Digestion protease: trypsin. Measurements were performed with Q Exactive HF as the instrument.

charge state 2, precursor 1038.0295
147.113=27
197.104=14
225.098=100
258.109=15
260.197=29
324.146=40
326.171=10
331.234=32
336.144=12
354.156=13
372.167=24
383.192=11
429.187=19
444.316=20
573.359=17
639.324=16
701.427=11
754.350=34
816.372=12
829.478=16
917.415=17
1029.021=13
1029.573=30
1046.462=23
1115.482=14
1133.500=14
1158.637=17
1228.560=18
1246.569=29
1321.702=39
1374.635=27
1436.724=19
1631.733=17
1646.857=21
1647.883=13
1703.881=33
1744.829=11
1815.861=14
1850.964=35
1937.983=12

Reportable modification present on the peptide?
The answer is no.

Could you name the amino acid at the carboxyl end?
That is lysine (K).

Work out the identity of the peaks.
y1 (147.113) | a2 (197.104) | b2 (225.098) | internal-QE (258.109) | y2 (260.197) | internal-PLD (326.171) | y3 (331.234) | b3-18 (354.156) | b3 (372.167) | internal-GPLD (383.192) | b4 (429.187) | y4 (444.316) | y5 (573.359) | b6 (639.324) | y6 (701.427) | b7 (754.350) | b14^2+ (816.372) | y7 (829.478) | b8 (917.415) | parent-18^2+ (1029.021) | b9 (1046.462) | b10-18 (1115.482) | b10 (1133.500) | y10 (1158.637) | b11-18 (1228.560) | b11 (1246.569) | y11 (1321.702) | b12 (1374.635) | y12 (1436.724) | b14 (1631.733) | y14 (1646.857) | y15 (1703.881) | b15 (1744.829) | b16 (1815.861) | y16 (1850.964) | y17 (1937.983)

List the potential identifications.
HSFGPLDYESLQQELALK
Match probability: 99%

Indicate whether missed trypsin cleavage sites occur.
No.

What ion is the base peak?
The peak at m/z 225.098 belongs to b2, i.e. the first 2 residues (HS), charge 1+.

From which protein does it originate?
Isoform 3 of Glutaminase kidney isoform, mitochondrial (GLS, O94925-3), residues 551 to 568.